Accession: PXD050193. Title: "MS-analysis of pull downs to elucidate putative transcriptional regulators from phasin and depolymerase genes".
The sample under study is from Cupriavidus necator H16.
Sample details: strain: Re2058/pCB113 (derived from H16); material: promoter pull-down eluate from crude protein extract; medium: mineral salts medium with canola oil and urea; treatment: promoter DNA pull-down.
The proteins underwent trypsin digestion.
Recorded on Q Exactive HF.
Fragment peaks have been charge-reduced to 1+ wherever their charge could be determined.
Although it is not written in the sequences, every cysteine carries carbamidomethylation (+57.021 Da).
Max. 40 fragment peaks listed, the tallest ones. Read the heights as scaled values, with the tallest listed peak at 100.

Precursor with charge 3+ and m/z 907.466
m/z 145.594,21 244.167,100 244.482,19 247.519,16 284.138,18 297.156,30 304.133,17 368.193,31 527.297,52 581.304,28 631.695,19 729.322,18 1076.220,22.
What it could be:
1. GVM[+15.9949]SGQAAAPAQAAAAGAGGGELGLLPWPK 60%
Precursor neutral mass: 2719.376 Da
Assignments:
244.17	y2 +PK
527.30	y4 +PW
304.13	b3 +GVM[+15.9949]
284.14	PW internal
297.16	PAQ internal
368.19	APAQ internal